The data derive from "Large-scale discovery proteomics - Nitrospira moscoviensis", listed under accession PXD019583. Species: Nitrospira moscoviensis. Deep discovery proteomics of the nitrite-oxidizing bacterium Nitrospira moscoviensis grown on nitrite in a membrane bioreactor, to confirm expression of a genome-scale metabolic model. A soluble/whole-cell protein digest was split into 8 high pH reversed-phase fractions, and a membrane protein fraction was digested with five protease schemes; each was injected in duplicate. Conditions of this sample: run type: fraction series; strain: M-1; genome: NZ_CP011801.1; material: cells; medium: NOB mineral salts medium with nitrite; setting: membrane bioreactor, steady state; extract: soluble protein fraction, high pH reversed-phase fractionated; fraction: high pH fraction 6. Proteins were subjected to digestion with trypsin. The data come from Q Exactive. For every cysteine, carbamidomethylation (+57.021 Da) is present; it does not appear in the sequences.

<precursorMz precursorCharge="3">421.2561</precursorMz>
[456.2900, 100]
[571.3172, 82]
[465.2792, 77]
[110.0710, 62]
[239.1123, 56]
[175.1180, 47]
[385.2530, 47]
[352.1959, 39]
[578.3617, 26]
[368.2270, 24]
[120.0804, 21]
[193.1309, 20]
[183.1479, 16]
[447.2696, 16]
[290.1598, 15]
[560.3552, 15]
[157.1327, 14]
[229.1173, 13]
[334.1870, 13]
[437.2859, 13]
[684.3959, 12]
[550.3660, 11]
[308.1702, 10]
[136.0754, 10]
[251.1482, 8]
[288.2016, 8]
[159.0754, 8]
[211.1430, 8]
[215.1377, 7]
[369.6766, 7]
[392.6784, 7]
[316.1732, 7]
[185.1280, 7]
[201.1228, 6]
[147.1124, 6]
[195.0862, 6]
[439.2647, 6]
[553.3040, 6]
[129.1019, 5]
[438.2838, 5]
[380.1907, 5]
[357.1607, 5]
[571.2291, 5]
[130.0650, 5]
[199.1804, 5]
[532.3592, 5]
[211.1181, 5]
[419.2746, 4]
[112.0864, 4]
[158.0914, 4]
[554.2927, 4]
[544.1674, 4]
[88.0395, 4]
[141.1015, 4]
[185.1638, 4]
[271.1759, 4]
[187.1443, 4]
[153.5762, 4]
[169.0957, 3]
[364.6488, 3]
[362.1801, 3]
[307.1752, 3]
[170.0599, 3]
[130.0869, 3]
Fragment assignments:
y1 +R	175.12
y2 +I	288.20
y3 +P	385.25
y3++	193.13
y4 +A	456.29
y5 +D	571.32
y6 +I	684.40
b2 +HT	239.11
b3 +L	352.20
b4 +L	465.28
b5 +I	578.36
y1-NH3	158.09
y2-NH3	271.18
y3-NH3	368.23
y5-H2O	553.30
y5-NH3	554.29
b3-H2O	334.19
b4-H2O	447.27
b5-H2O	560.36
a2	211.12
a4	437.29
a5	550.37
int. AP-CO	141.10
int. AP	169.10
int. PI-CO	183.15
int. TL-CO	187.14
int. ID-CO	201.12
int. PI	211.14
int. TL	215.14
int. ID	229.12
imm(D)	88.04
imm(H)	110.07
imm(R-NH3)	112.09
Candidate: HTLLIIDAPIR
ID confidence: 99%
Formula: C58H100N16O15
Error: -7.1 ppm
Explained intensity: 79%
Protein: Peptidase C14 caspase domain-containing protein (NITMOv2_3180, A0A0K2GFF4)
Protein's organism: Nitrospira moscoviensis
Neutral mass: 1260.746 Da
Order taken from the database: H1-T2